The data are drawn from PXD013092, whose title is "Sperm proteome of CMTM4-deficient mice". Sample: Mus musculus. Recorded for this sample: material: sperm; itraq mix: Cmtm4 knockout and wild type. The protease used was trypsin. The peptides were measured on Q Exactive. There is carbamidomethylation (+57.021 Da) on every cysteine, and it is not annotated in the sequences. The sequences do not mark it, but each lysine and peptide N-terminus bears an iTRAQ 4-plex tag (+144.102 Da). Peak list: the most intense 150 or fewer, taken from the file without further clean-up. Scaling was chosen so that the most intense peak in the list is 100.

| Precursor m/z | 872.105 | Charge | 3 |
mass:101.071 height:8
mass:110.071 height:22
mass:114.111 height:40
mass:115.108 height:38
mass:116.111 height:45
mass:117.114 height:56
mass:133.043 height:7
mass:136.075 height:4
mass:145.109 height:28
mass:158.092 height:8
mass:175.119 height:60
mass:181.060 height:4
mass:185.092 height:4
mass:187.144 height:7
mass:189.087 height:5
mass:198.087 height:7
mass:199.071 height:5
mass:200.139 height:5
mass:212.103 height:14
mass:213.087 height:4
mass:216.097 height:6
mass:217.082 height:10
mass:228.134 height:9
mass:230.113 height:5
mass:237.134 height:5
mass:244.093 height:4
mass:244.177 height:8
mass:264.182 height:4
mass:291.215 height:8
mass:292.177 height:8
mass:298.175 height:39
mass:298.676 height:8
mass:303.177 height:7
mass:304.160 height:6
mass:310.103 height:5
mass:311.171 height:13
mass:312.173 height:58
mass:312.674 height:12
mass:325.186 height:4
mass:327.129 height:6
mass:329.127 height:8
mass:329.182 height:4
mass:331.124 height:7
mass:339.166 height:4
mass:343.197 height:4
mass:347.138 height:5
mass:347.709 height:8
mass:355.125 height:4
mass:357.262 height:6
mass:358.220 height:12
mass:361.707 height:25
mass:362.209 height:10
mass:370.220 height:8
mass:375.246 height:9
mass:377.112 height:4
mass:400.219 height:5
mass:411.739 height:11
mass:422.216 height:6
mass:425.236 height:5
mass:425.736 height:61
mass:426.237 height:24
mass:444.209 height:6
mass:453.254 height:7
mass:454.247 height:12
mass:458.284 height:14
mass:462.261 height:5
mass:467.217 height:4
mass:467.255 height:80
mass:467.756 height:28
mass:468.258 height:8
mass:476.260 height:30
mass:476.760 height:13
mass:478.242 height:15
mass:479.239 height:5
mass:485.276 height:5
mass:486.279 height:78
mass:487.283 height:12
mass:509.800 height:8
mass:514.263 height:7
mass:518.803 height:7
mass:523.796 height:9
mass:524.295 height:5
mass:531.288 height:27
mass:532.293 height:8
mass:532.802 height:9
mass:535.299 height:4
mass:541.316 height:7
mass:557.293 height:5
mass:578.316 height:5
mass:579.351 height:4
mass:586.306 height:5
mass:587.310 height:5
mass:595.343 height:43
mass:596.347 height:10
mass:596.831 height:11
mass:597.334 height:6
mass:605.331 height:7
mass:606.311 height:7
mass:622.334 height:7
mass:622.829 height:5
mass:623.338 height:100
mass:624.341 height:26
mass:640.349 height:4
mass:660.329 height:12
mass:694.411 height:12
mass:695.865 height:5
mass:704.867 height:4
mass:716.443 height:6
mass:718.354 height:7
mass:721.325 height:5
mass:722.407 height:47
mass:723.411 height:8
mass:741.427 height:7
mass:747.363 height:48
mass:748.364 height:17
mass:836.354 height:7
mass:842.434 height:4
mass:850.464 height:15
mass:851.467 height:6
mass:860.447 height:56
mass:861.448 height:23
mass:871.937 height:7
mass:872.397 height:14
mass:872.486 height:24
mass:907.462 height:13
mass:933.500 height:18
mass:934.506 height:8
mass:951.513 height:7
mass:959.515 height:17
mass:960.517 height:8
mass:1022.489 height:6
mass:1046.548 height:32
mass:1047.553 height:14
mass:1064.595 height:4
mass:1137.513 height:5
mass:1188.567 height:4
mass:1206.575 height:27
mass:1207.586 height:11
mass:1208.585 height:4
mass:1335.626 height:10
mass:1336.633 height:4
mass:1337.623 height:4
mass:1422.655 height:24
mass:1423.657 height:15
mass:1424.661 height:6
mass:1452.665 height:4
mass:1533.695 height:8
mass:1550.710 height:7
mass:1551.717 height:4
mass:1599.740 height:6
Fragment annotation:
ion	m/z
y1 +R	175.119
y2 +E	304.160
y4 +NL	531.288
y5 +E	660.329
y6 +S	747.363
y7 +L	860.447
y8 +V	959.515
y9 +S	1046.548
y10 +C	1206.575
y11 +E	1335.626
y12 +S	1422.655
y13 +Q	1550.710
b1 +V	244.177
b2 +N	358.220
b3 +Q	486.279
b4 +H	623.338
b4(2+)	312.173
b5 +V	722.407
b5(2+)	361.707
b6 +Q	850.464
b6(2+)	425.736
b7 +T	951.513
b7(2+)	476.260
b8 +L	1064.595
b8(2+)	532.802
b9(2+) +Q	596.831
b10(2+) +S	640.349
b11(2+) +E	704.867
y1-NH3	158.092
y3-NH3	400.219
y4-NH3	514.263
y7-H2O	842.434
y7-NH3(2+)	422.216
y10-H2O	1188.567
y13-NH3	1533.695
b4-H2O	605.331
b4-NH3	606.311
b7-H2O	933.500
b7-H2O(2+)	467.255
b8-H2O(2+)	523.796
b11-H2O(2+)	695.865
a3	458.284
a4	595.343
a5	694.411
int SE-CO	189.087
int QS-H2O	198.087
int SE-H2O	199.071
int VQ-CO	200.139
int QT-H2O	212.103
int QS	216.097
int SE	217.082
int VQ	228.134
int QT	230.113
int HV	237.134
int EN	244.093
int VQT-H2O	311.171
int QTL-H2O	325.186
int CSV-H2O	329.127
int VQT	329.182
int SEN	331.124
int QTL	343.197
int CSV	347.138
int SEC	377.112
int LSEN	444.209
int NQHV	479.239
imm. Q	101.071
imm. H	110.071
imm. C(cam)	133.043
intact tag	145.109
reporter ion	114.111
reporter ion	115.108
reporter ion	116.111
reporter ion	117.114
b4(2+) 13C	312.674
b5(2+) 13C	362.209
b6(2+) 13C	426.237
b7-H2O(2+) 13C	467.756
b7-H2O(2+) 13C2	468.258
b7(2+) 13C	476.760
b3 13C	487.283
b8-H2O(2+) 13C	524.295
y4 13C	532.293
a4 13C	596.347
b9(2+) 13C	597.334
b4 13C	624.341
b5 13C	723.411
y6 13C	748.364
b6 13C	851.467
y7 13C	861.448
b7-H2O 13C	934.506
y8 13C	960.517
y9 13C	1047.553
y10 13C	1207.586
y10 13C2	1208.585
y11 13C	1336.633
y12 13C	1423.657
y12 13C2	1424.661
y13 13C	1551.717
Assignment: VNQHVQTLQSECSVLSENLER [99%]
PTMs: only the fixed ones | Matched intensity: 82% | Backbone bonds with an ion: 19 of 20 | Protein match: Testis-specific serine kinase substrate (Tsks, O54887)